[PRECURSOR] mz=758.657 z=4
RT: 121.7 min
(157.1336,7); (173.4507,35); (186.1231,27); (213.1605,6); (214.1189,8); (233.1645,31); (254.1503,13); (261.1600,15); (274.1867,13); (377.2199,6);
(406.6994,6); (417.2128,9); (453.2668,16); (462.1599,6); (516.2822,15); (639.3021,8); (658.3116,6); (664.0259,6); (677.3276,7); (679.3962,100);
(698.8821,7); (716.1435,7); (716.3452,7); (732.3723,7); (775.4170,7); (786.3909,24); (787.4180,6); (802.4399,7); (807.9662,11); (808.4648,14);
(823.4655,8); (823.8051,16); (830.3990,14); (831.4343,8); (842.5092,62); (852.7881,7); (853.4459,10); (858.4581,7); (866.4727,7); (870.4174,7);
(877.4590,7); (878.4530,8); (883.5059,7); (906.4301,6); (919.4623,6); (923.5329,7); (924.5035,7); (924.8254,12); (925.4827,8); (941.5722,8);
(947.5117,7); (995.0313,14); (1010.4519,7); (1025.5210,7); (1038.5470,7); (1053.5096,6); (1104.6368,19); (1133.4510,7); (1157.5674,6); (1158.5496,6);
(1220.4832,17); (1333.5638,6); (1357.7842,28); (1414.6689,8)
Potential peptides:
* FLSQPFHVAENFTGVPGVYVPVKETIR, 0.90
Mods: none; Elemental formula: C143H215N35O38; Calculated monoisotopic mass: 3030.5967 Da; Bond coverage: 8 of 26; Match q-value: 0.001; Observed mass: 3030.599 Da; Stretches of unproven order: F1-L2, S3-Q4, P5-V8, A9-F12, T13-V15, P16-V18, P21-R27
Fragment matches: 842.5092 y7 | 941.5722 y8 | 1104.6368 y9 | 1357.7842 y12 | 679.3962 y12++ | 453.2668 y12+++ | 807.9662 y15++ | 1038.5470 y19++ | 852.7881 y23+++ | 261.1600 b2 | 186.1231 y3-H2O++ | 906.4301 b17-NH3++ | 233.1645 a2 | 254.1503 int GVP | 417.2128 int PGVY | 516.2822 int PGVYV | 808.4648 y15++ isotope

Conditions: Sample conditions: material: cell lysate; treatment: vehicle (DMSO); time: 4 h. Proteolysis: trypsin. Instrument: Orbitrap Fusion.